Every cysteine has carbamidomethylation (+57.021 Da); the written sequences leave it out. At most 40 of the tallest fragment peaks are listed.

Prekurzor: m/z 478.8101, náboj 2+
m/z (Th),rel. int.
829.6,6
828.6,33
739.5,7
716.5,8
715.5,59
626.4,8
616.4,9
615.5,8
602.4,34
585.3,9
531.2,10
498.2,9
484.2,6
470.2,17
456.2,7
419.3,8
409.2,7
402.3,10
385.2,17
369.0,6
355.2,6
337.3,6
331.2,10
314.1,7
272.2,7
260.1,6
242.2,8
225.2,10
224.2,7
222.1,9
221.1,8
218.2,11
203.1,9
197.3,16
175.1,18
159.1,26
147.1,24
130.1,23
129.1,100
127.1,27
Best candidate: KLIAEALAK
Match probability: 99%
Calculated mass: 955.6066 Da
Mass error: -1.0 ppm
Matched intensity: 64%
Bond coverage: 8 of 8
Observed mass: 955.606 Da
Marked peaks: y1-H2O 129.1 | y7 715.5 | y6 602.4 | y8 828.6 | y1 147.1 | y4-NH3 385.2 | y2 218.2 | y5 531.2 | y4 402.3 | b2-NH3 225.2 | y3 331.2 | y6-NH3 585.3 | y7 isotope 716.5 | b2 242.2 | b6 626.4 | b2-H2O 224.2 | b7 739.5 | b4-NH3 409.2 | y8 isotope 829.6 | b3 355.2 | b3-H2O 337.3

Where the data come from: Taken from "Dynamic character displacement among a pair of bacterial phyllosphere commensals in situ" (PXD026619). Species in the dataset: Rhizobium sp. Leaf68 and Sphingomonas sp. Leaf257. Proteolytic enzyme: trypsin. Measured on Orbitrap Fusion (HCD). Fragment m/z values are accurate only to about 0.5.